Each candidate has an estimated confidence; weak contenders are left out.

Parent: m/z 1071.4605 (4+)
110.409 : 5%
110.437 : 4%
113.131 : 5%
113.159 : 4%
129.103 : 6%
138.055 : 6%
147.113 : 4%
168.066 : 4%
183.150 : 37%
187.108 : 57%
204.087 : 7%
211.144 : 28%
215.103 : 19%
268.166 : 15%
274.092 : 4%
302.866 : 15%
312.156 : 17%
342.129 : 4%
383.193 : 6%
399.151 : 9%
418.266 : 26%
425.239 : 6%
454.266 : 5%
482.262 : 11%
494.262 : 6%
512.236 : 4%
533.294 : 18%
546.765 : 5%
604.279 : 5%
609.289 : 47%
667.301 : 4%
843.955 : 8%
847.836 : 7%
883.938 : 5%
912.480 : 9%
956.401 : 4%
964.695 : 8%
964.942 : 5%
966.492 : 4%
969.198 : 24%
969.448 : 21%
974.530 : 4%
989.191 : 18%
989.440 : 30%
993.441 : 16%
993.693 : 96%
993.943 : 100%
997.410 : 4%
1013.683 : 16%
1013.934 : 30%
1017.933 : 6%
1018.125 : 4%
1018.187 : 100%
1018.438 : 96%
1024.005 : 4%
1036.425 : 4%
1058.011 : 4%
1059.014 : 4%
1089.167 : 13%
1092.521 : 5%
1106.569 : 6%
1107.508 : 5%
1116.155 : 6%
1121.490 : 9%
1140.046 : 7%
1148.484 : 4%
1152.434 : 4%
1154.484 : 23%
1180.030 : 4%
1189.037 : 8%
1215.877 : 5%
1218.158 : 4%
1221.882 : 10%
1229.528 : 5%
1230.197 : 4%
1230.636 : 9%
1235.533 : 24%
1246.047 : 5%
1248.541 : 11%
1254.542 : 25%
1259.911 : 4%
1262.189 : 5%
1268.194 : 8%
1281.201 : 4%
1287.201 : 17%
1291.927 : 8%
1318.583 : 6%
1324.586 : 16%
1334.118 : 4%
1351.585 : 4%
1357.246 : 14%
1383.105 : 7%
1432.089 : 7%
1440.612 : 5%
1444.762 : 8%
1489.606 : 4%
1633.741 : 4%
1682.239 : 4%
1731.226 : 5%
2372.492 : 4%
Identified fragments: 129.103 [y(1)-H2O] | 147.113 [y(1)] | 187.108 [a(2)] | 215.103 [b(2)] | 312.156 [b(3)] | 418.266 [y(4)] | 425.239 [b(4)] | 454.266 [a(5)] | 482.262 [b(5)] | 533.294 [y(5)] | 843.955 [y(16) 2+] | 1017.933 [y(36) 4+] | 1058.011 [y(20)-H3PO4 2+] | 1106.569 [y(11)] | 1180.030 [y(21)-NH3 2+] | 1246.047 [y(22) 2+] | 1444.762 [y(14)]
Leading candidate: DVPLGPEDPKEEDGS(ph)FDYS(ph)DEDNKPLQGSQTSLDGTIK
Reliability: 70%
Competing matches: DVPLGPEDPKEEDGS(ph)FDY(ph)SDEDNKPLQGSQTSLDGTIK [5%]; another sequence or form [25%]
Observed mass: 4281.813 Da

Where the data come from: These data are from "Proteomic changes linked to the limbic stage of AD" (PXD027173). The origin of the sample is Homo sapiens. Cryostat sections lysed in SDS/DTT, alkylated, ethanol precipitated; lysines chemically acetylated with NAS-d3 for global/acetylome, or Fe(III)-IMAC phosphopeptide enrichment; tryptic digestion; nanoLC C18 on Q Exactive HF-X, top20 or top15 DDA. Sample details: material: brain tissue, entorhinal cortex; clinical group: Alzheimer's disease (Braak stage III-IV); extract: Fe(III)-IMAC phosphopeptide enrichment. The digesting enzyme was trypsin. Fragmented using HCD.